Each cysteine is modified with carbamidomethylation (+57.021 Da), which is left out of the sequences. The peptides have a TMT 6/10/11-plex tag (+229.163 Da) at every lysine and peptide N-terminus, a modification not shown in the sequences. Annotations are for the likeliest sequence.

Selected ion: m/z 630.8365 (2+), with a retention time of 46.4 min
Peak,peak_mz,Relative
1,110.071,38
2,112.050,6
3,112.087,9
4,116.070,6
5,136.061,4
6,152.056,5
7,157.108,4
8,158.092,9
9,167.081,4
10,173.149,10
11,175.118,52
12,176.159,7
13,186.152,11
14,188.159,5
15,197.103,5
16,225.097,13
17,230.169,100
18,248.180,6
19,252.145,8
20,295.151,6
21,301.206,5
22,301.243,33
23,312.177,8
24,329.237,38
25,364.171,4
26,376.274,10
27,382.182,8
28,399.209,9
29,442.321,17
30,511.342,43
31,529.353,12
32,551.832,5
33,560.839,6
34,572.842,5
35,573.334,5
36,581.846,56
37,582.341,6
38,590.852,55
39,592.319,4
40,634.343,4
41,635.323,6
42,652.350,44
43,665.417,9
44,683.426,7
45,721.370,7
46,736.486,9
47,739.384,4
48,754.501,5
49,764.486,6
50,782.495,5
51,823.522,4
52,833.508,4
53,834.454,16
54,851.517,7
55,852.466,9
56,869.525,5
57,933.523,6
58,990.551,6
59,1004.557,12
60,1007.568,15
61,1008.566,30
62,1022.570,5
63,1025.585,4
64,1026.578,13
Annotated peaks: 175.118 -> y1 +R, 312.177 -> y2 +H, 399.209 -> y3 +S, 652.350 -> y6 +PGV, 329.237 -> b1 +V, 442.321 -> b2 +L, 157.108 -> y1-H2O, 158.092 -> y1-NH3, 295.151 -> y2-NH3, 382.182 -> y3-NH3, 634.343 -> y6-H2O, 635.323 -> y6-NH3, 721.370 -> y7-H3PO4, 834.454 -> y8-H3PO4, 511.342 -> b3-H3PO4, 665.417 -> b5-H3PO4, 764.486 -> b6-H3PO4, 851.517 -> b7-H3PO4, 301.243 -> a1, 581.846 -> precursor-H3PO4++, 197.103 -> SH-CO internal, 225.097 -> SH internal, 110.071 -> immonium H, 112.087 -> immonium R-NH3, 230.169 -> intact tag
Putative peptide: VLS[Phospho]PGVSHR
Estimated confidence: very strong, 99%
Alternative assignments: nothing close
Elemental formula: C49[13C]4H91N15[15N]O17P; Precursor mass error: -0.5 ppm; Share of listed intensity explained: 62%; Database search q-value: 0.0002; Protein match: Mediator of DNA damage checkpoint protein 1 (MDC1, Q14676); Position in protein: 106-114; Organism: Homo sapiens

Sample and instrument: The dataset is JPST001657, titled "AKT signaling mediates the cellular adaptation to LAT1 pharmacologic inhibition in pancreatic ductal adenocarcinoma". The sample was sourced from Homo sapiens. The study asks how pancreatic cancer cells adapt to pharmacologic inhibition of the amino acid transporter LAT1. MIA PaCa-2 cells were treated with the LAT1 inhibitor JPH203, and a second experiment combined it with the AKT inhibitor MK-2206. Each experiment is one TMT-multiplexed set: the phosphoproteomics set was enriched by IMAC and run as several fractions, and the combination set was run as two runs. Digestion: trypsin. The experiment used Q Exactive as its mass spectrometer.